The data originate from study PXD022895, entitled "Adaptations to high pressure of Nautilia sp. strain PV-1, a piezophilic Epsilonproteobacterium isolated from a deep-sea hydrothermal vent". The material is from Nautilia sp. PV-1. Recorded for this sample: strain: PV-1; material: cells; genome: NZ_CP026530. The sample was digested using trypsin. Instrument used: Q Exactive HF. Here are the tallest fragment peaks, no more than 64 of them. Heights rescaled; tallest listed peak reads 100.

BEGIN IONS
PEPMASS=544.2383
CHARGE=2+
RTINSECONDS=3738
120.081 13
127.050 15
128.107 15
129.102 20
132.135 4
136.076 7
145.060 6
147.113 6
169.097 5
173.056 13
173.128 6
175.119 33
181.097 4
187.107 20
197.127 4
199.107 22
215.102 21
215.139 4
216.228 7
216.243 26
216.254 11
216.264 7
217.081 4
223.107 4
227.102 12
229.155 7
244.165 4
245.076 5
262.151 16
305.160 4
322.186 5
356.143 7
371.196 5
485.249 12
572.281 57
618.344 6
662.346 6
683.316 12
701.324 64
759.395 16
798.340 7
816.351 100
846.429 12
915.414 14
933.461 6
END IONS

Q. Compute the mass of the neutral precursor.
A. 1086.462 Da, the result of (m/z minus 1.00728) times 2.

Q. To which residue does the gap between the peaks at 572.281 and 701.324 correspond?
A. The peaks are 129.043 apart, matching glutamate (E) with residue mass 129.043.

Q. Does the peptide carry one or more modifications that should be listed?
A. No modifications to list.

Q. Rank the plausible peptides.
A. GDVDESYFR (near certain, 99%)

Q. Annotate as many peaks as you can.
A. y1 175.119; y2 322.186; y3 485.249; y4 572.281; y5 701.324; y6 816.351; y7 915.414; b2 173.056; y2-NH3 305.160; y5-H2O 683.316; y6-H2O 798.340; a2 145.060; int. DV-CO 187.107; int. DV 215.102; int. ES 217.081; int. DE 245.076; immonium F 120.081; immonium Y 136.076

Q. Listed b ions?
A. b2.

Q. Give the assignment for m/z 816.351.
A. The signal at m/z 816.351 corresponds to y6, namely the last 6 residues (DESYFR), charge 1+.

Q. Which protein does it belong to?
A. Molybdopterin-guanine dinucleotide biosynthesis protein B (mobB, B9L5K0, Nautilia profundicola), residues 111 to 119.